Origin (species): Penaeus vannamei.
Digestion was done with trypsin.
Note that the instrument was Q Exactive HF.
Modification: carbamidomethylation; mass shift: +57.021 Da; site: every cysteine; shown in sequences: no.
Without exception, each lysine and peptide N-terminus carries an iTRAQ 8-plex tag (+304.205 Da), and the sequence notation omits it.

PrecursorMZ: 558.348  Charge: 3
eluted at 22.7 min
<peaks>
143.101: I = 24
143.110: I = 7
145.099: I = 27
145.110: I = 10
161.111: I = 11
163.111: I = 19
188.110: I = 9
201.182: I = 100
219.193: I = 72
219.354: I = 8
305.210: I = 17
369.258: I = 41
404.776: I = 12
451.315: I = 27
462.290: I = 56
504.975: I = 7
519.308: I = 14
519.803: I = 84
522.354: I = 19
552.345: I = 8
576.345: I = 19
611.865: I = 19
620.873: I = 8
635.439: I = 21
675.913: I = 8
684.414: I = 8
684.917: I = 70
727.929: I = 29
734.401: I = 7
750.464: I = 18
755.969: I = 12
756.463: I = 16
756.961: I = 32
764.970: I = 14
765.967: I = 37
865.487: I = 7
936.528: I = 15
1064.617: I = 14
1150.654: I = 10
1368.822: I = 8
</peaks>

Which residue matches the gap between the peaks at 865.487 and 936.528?
For a gap of 71.041, the match is alanine (A), with residue mass 71.037.

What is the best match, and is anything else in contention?
KADDLAK
Posterior probability: 0.99

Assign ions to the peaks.
* 305.21 = cleaved tag
* 369.26 = b1^2
* 404.78 = b2^2
* 451.32 = y1
* 462.29 = b3^2
* 519.80 = b4^2
* 522.35 = y2
* 552.35 = precursor-H2O^3
* 576.35 = b5^2
* 611.87 = b6^2
* 635.44 = y3
* 750.46 = y4
* 865.49 = y5
* 936.53 = y6

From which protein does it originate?
Farnesoic acid O-methyltransferase (C7M84_015129, A0A3R7PCP7), residues 131 to 137 (shared; other genes: 3).

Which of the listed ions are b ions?
b1, b2, b3, b4, b5 and b6.

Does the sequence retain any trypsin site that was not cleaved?
The peptide has 1, after K1.